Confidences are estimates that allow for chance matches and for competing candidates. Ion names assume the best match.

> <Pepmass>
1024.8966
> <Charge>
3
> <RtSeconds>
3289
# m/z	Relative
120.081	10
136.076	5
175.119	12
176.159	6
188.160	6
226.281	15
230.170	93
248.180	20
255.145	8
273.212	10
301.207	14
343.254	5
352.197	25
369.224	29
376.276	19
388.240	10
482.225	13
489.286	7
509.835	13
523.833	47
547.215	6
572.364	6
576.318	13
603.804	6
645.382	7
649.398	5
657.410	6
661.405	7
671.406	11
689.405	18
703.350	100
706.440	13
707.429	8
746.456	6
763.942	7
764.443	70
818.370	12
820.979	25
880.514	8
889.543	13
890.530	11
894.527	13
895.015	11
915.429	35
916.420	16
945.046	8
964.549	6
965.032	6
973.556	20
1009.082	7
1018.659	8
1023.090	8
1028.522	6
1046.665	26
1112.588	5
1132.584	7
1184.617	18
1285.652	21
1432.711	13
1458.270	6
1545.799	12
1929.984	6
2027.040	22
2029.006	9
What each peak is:
- 120.081: immonium F
- 136.076: immonium Y
- 175.119: y1
- 230.170: tag ion
- 255.145: y2-NH3
- 273.212: a1
- 301.207: b1
- 352.197: y3-NH3
- 369.224: y3
- 388.240: b2
- 482.225: int PPTAD
- 489.286: b3
- 523.833: b6++
- 547.215: int PN(deam)GYN
- 572.364: b7++
- 576.318: b4
- 661.405: a5
- 671.406: b9++
- 689.405: b5
- 703.350: y6
- 764.443: b11++
- 818.370: y7
- 820.979: b12++
- 894.527: b13++
- 915.429: y8
- 945.046: b14++
- 964.549: b15-H2O++
- 965.032: b15-NH3++
- 973.556: b15++
- 1018.659: a6
- 1023.090: b16++
- 1028.522: y9
- 1046.665: b6
- 1184.617: y11
- 1285.652: y12
- 1432.711: y13
- 1545.799: y14
- 1929.984: y18
- 2027.040: y19
Candidate sequences:
1) (tmt)-ASTSLK(tmt)PPTADLFTGVLPN(deam)GYNPPR (secure)
Chemical formula: C134[13C]8H224N32[15N]2O41 | Calculated mass: 3071.6697 Da | Precursor mass error: -0.6 ppm | Matched intensity: 77% | Cleavages seen: 19 of 24 | Protein: Lysosomal alpha-mannosidase (MAN2B1, O00754) | Position in protein: 241-265 | Taxon: Homo sapiens | Precursor neutral mass: 3071.668 Da | Residues the ladder does not order: P8-T9, A10-D11, G20-N22

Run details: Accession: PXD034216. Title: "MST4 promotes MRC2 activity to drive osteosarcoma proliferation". The biological source of the sample is Homo sapiens. Sample conditions: strain: SaOS-2; material: osteosarcoma cells; tmt mix: MST4 overexpression and empty vector control, three replicates each. Cleavage enzyme: trypsin. Acquisition details: instrument Orbitrap Fusion, fragmentation HCD.